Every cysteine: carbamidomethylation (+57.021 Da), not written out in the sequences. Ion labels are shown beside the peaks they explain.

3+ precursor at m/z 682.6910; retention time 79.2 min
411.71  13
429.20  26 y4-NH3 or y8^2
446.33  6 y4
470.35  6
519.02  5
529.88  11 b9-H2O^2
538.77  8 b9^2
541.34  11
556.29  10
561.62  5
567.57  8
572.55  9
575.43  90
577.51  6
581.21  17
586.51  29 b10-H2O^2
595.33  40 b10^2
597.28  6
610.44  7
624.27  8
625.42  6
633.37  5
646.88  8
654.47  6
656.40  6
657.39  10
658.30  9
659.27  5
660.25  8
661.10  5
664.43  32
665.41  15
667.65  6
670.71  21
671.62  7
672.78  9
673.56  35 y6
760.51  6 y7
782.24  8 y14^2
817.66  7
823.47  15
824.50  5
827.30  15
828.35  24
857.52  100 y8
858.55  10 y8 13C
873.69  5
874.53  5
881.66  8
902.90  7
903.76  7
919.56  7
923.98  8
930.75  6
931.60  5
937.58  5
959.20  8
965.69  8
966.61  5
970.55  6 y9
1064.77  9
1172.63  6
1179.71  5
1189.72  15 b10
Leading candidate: QNKLEYGDQLPSNLSIAR - 90%
Chemical formula: C88H144N26O30
Precursor mass error: -1.5 ppm
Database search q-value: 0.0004
Source protein: Transcriptional regulator, GntR family protein (NWMN_1186, A0A0H3K8E7)
Taxon: Staphylococcus aureus
Observed mass: 2045.051 Da

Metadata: The analysed material came from Staphylococcus aureus subsp. aureus str. Newman. The digesting enzyme was trypsin. These are CID spectra. Fragment masses are of low resolution, good to about 0.5 m/z.